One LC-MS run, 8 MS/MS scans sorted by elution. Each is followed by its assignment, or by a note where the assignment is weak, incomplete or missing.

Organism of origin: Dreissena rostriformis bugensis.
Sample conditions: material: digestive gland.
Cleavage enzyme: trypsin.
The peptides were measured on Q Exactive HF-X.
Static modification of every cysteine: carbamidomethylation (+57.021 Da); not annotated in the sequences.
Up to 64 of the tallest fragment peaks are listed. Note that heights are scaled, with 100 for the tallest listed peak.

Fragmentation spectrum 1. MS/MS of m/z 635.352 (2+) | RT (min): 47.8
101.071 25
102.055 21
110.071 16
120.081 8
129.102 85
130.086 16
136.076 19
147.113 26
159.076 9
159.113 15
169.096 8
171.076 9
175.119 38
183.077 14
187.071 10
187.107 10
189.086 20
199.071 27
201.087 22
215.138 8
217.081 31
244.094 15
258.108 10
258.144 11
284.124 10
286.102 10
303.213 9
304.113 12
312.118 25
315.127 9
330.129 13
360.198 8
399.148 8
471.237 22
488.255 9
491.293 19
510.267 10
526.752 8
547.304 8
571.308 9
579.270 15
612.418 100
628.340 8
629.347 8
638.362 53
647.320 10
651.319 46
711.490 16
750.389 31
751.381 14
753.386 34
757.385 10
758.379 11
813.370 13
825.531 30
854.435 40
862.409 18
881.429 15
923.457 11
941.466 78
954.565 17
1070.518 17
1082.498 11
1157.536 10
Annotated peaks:
mz,ion
101.071,imm(Q)
102.055,imm(E)
159.076,a2
175.119,y1
187.071,b2
303.213,y2
315.127,b3
612.418,y5
711.490,y6
825.531,y7
954.565,y8
Proposed sequence: ADQENVPVLKR picked at isotope +1, 0.99
Elemental formula: C54H93N17O18 | Intensity explained: 22%

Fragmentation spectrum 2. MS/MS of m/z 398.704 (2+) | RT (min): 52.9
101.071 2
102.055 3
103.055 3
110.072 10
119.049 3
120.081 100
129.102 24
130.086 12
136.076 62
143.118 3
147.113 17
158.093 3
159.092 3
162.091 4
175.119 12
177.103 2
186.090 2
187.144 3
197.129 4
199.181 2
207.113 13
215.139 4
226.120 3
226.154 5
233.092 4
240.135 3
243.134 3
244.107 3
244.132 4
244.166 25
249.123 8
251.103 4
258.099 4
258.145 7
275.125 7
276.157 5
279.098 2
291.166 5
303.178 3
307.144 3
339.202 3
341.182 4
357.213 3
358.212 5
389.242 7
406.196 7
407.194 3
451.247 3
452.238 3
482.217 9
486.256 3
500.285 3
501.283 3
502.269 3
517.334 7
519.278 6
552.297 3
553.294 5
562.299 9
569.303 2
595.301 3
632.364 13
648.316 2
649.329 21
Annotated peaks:
mz,ion
120.081,imm(F)
129.102,y1-H2O
130.086,y1-NH3
147.113,y1
207.113,a2
226.154,y2-H2O
244.166,y2
341.182,y3-NH3
358.212,y3
562.299,y5
649.329,y6
Proposed sequence: FSGFNPK, 0.99
Elemental formula: C38H53N9O10 | Intensity explained: 45%

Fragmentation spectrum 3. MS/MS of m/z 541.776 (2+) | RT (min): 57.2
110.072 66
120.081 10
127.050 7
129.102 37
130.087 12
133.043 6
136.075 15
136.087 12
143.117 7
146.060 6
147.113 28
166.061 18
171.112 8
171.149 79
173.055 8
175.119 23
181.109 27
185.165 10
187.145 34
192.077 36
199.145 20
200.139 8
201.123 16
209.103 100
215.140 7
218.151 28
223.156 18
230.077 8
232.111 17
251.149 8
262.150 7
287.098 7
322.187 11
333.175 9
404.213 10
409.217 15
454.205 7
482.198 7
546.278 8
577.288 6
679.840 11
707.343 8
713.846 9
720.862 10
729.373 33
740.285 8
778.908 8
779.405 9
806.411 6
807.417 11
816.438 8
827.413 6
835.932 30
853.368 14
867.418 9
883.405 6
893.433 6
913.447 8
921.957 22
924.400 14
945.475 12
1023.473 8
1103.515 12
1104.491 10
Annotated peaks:
mz,ion
110.072,imm(H)
129.102,y1-H2O
130.087,y1-NH3
147.113,y1
200.139,y2-H2O
201.123,y2-NH3
218.151,y2
333.175,y3
404.213,y4
816.438,y8
945.475,y9
Proposed sequence: HEELAVADAK, 0.90
Elemental formula: C46H75N13O17 | Intensity explained: 22%

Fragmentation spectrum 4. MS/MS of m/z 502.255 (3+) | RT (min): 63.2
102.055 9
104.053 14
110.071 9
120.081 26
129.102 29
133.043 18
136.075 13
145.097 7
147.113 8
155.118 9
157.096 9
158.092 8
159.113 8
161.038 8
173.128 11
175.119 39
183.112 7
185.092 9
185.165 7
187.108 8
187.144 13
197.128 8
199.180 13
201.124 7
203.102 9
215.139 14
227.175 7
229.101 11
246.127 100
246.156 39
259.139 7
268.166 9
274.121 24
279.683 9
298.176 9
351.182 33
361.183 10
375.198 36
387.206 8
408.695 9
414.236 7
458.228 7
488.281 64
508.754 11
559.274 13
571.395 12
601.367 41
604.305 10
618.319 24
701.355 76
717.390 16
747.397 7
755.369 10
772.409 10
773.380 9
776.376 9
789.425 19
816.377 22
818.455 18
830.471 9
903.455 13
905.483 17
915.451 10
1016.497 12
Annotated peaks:
mz,ion
102.055,imm(E)
133.043,a1
158.092,y1-NH3
175.119,y1
246.127,a2
274.121,b2
351.182,y6(2+)
361.183,y3
387.206,b3
408.695,y7(2+)
458.228,y8(2+)
508.754,y9(2+)
559.274,y10(2+)
604.305,y5
701.355,y6
816.377,y7
915.451,y8
1016.497,y9
Proposed sequence: CLLTTVDPDKGER picked at isotope +1, 0.99
Elemental formula: C62H106N18O23S | Intensity explained: 39%

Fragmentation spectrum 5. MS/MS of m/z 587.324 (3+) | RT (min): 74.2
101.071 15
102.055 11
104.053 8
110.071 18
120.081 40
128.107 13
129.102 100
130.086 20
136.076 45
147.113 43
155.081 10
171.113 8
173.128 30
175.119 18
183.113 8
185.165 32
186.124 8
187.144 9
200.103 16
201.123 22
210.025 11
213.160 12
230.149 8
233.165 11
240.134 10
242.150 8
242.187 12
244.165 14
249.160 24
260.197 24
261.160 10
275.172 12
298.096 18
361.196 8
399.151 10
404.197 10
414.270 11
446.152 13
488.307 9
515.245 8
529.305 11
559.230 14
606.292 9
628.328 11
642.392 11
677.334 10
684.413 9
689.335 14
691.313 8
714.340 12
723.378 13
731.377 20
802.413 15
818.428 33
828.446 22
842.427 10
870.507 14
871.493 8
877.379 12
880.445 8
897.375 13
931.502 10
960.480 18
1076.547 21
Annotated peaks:
mz,ion
101.071,imm(Q)
102.055,imm(E)
129.102,y1-H2O
130.086,y1-NH3
147.113,y1
173.128,a2
183.113,b2-H2O
187.144,y3(2+)
201.123,b2
242.187,y2-H2O
260.197,y2
446.152,internal SNED
488.307,y4
515.245,internal KEQE
723.378,y12(2+)
818.428,y7
828.446,b7
931.502,y8
Proposed sequence: VTLKEQELSNEDIIK picked at isotope +1, 0.99
Elemental formula: C76H131N19O28 | Intensity explained: 39%

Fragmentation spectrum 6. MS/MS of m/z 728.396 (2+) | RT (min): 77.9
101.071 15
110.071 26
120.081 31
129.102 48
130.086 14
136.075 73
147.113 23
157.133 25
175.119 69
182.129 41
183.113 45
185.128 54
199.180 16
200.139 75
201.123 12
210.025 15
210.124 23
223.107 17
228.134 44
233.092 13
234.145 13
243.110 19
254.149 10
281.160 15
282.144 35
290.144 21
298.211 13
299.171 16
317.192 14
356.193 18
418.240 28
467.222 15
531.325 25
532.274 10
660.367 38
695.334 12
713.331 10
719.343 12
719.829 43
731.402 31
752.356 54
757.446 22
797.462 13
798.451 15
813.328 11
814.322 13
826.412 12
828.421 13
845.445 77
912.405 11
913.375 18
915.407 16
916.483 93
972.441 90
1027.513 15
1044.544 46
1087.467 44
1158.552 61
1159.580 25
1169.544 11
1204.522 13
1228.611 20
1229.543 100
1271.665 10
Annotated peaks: none
Proposed sequence: no confident match

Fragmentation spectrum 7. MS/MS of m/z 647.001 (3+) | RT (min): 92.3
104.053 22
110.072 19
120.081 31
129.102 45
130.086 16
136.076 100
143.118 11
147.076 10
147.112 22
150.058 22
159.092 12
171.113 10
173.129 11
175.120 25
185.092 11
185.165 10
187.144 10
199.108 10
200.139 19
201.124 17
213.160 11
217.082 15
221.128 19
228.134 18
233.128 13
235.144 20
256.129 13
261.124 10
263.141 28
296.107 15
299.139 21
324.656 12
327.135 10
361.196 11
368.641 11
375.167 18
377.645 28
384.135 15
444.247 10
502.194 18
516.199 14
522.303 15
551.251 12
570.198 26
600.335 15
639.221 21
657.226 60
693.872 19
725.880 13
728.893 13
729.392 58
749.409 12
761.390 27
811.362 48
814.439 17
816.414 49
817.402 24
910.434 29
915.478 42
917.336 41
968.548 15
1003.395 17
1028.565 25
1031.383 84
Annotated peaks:
mz,ion
104.053,imm(M)
129.102,y1-H2O
130.086,y1-NH3
136.076,imm(Y)
147.112,y1
256.129,internal PSA
324.656,y6(2+)
375.167,y3-H2O
444.247,b4
502.194,internal PSAMD
551.251,y5
600.335,b6
728.893,b14-H2O(2+)
729.392,b14-H2O(2+) iso1
811.362,y7
816.414,b8
910.434,y8
915.478,b9
1028.565,b10
Proposed sequence: KVTDGVTDVIVYPSAMDK picked at isotope +1, 0.99
Elemental formula: C85H140N20O29S | Intensity explained: 39%

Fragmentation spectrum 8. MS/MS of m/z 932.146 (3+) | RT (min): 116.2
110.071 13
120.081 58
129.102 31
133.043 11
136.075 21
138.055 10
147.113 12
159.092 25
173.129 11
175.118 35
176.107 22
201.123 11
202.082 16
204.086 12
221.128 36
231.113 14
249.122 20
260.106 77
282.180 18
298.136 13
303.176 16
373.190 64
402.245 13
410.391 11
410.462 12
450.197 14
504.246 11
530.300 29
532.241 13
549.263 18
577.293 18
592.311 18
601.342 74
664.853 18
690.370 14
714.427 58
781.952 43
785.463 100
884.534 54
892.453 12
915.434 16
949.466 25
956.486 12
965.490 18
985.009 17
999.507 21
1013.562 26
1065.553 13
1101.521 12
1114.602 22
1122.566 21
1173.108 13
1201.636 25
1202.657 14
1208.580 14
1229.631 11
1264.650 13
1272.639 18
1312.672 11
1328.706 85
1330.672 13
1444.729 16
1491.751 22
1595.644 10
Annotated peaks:
mz,ion
120.081,imm(F)
173.129,internal TV-CO
175.118,y1
201.123,internal TV
202.082,internal SN
221.128,a2
231.113,b2-H2O
249.122,b2
303.176,y2
402.245,y3
450.197,b4
530.300,y4
532.241,b5-NH3
549.263,b5
601.342,y5
714.427,y6
785.463,y7
884.534,y8
892.453,y16-NH3(2+)
956.486,y17-NH3(2+)
1013.562,y9
1114.602,y10
1122.566,y20(2+)
1201.636,y11
1272.639,y23(2+)
1312.672,y12-NH3
1330.672,b12-H2O
1444.729,y13
Proposed sequence: FTSNVDTVQDKIDQSTEVALAQVQR picked at isotope +2, 0.95
Elemental formula: C118H194N34O44 | Intensity explained: 50%